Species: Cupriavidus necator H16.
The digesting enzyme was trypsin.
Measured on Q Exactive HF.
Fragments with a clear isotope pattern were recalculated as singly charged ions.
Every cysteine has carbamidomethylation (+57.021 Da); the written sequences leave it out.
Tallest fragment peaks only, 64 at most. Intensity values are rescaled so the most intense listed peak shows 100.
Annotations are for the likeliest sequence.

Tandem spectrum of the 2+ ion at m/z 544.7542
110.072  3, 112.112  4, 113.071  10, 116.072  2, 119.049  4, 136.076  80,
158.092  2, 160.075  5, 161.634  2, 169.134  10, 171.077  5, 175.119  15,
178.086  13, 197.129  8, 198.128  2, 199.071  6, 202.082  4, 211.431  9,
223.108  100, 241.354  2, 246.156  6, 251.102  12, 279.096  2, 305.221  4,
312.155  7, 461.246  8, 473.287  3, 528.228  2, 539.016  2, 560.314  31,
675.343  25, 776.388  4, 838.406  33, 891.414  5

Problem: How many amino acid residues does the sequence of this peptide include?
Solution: Number of residues: 9.

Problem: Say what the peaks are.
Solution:
175.12	y1 +R
246.16	y2 +A
473.29	y4 +NI
560.31	y5 +S
675.34	y6 +D
838.41	y7 +Y
251.10	b2 +SY
158.09	y1-NH3
223.11	a2
202.08	internal SN
279.10	internal YD
136.08	imm(Y)

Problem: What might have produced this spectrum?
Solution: SYYDSNIAR
Posterior probability: 99%
Alternatives: none